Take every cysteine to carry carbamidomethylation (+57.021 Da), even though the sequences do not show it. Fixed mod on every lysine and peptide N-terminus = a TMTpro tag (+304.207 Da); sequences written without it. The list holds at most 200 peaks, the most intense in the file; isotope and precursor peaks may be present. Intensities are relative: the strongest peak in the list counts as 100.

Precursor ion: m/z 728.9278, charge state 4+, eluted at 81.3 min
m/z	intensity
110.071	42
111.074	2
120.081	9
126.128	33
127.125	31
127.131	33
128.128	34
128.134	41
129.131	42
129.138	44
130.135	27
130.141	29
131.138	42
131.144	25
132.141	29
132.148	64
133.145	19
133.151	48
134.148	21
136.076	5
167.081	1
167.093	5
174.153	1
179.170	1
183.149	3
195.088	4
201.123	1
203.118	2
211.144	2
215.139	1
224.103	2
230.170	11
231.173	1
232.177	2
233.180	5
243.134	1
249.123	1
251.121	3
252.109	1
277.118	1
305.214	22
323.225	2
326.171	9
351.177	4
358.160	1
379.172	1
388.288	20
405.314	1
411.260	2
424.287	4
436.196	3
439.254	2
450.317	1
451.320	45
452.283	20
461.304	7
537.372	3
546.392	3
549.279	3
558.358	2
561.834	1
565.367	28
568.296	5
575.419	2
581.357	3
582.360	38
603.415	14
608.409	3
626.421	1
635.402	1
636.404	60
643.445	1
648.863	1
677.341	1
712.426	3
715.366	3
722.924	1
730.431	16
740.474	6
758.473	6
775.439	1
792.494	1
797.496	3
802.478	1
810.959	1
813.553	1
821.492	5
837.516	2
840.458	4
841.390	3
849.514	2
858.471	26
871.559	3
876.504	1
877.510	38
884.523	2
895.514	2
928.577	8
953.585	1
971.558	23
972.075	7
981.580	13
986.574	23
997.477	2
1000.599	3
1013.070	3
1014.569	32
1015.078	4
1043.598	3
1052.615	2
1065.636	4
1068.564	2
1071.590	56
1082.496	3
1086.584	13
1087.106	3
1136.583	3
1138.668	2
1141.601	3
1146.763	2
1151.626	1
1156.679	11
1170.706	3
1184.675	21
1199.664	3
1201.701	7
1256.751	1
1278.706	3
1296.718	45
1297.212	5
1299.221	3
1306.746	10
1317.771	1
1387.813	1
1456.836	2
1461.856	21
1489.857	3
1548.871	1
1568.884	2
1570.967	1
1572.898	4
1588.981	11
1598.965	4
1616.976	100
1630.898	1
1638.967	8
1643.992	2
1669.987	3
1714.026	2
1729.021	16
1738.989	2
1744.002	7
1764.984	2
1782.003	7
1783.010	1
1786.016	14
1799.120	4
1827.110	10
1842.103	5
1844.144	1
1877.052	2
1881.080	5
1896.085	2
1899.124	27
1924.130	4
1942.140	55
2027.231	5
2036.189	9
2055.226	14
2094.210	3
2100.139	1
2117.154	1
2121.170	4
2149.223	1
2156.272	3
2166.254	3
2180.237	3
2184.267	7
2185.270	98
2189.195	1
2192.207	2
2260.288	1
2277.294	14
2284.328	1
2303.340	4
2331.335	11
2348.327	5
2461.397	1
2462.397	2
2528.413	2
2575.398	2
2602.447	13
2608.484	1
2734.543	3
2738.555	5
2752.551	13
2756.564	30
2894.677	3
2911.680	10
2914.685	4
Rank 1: FIAPSGHGLKPLDIEFMK
Match confidence: 99%
Chemical formula: C118[13C]21H221N25[15N]6O33S
Theoretical neutral mass: 2911.6815 Da
Intensity explained: 75%
Cleavages seen: 16 of 17
Residues whose order the peaks leave open: S5-G6
Annotation: immonium H 110.071, immonium H M+1 111.074, immonium F 120.081, tag reporter 126.128, tag reporter 127.125, tag reporter 127.131, tag reporter 128.128, tag reporter 128.134, tag reporter 129.131, tag reporter 129.138, tag reporter 130.135, tag reporter 130.141, tag reporter 131.138, tag reporter 131.144, tag reporter 132.141, tag reporter 132.148, tag reporter 133.145, tag reporter 133.151, tag reporter 134.148, internal-GH-CO 167.093, internal-PL-CO 183.149, internal-GH 195.088, internal-PL 211.144, internal-IE-CO 215.139, internal-IE 243.134, internal-EF-CO 249.123, internal-GHG 252.109, internal-EF 277.118, tag ion 305.214, internal-PLD 326.171, internal-DIE 358.160, internal-PSGH 379.172, a(1) 424.287, internal-PSGHG 436.196, internal-PLDI 439.254, y(1) 451.320, b(1) 452.283, a(2) 537.372, internal-LK 546.392, internal-PSGHGL 549.279, b(2) 565.367, internal-PLDIE 568.296, y(2) 582.360, internal-GLK 603.415, a(3) 608.409, b(3) 636.404, internal-LKP 643.445, y(8)++ 648.863, internal-PLDIEF 715.366, internal-HGLK 740.474, internal-KPLD 758.473, b(5)-H2O 802.478, y(4)-H2O 840.458, a(6) 849.514, y(4) 858.471, b(6) 877.510, y(5) 971.558, a(7) 986.574, b(7) 1014.569, a(8) 1043.598, y(6)-H2O 1068.564, b(8) 1071.590, y(6) 1086.584, a(9) 1156.679, b(9) 1184.675, y(7) 1199.664, y(8)-H2O 1278.706, y(8) 1296.718, a(10) 1588.981, b(10)-H2O 1598.965, b(10) 1616.976, b(11) 1714.026, y(9) 1729.021, a(12) 1799.120, b(12) 1827.110, y(10) 1842.103, y(11) 1899.124, b(13)-H2O 1924.130, b(13) 1942.140, a(14) 2027.231, y(12) 2036.189, b(14) 2055.226, a(15) 2156.272, b(15)-H2O 2166.254, y(14) 2180.237, b(15) 2184.267, y(15) 2277.294, a(16) 2303.340, b(16) 2331.335, y(16) 2348.327, y(17) 2461.397, y(17) M+1 2462.397

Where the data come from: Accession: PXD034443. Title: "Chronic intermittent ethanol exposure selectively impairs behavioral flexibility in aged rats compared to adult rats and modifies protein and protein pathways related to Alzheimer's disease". The material is from Rattus norvegicus. The sample: material: hippocampus; time: young adult (8 weeks old at start); tmt mix: ethanol gavage and water gavage rats; fraction: 18. Proteins were proteolysed with trypsin. Spectra were acquired on Q Exactive HF.